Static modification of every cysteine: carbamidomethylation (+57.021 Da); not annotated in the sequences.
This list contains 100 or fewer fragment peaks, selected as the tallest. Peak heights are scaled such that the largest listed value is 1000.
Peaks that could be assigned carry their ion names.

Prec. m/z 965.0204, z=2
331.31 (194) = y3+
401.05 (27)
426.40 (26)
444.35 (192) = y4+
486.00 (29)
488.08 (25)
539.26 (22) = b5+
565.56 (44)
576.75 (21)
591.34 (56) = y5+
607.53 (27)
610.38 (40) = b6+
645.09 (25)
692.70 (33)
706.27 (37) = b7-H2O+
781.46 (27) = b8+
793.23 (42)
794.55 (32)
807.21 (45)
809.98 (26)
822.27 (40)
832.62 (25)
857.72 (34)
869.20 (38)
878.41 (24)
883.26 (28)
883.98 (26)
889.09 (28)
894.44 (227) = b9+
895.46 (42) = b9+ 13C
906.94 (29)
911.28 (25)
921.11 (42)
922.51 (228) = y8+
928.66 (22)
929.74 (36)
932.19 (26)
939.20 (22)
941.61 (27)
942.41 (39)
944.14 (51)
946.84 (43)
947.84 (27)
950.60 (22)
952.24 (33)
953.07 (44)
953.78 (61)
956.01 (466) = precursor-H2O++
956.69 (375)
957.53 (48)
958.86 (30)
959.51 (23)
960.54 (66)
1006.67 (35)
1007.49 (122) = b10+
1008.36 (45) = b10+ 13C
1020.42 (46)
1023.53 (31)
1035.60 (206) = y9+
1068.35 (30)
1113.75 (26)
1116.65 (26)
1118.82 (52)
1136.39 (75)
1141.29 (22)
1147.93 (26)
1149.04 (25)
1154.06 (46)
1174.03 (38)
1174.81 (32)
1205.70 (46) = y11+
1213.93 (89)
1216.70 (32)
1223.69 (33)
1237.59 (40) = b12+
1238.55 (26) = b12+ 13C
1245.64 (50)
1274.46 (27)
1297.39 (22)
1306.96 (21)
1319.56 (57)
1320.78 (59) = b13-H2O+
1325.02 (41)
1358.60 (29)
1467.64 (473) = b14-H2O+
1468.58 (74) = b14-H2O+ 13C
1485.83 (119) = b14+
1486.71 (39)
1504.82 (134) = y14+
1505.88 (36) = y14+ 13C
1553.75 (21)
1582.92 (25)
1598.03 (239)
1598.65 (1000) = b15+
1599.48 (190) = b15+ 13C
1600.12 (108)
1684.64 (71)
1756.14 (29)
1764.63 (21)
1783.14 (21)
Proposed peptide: (pyro)-QSLINANGIIETTFLPSK, probability 99%
Elemental formula: C87H141N21O28
Share of listed intensity explained: 56%
Backbone bonds with an ion: 11 of 17
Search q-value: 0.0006

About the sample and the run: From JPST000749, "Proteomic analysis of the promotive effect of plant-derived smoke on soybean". Conditions of this sample: organism: Glycine max (soybean). Digestion: trypsin. MS instrument: LTQ Orbitrap. MS2 resolution: low (0.5 m/z tolerance).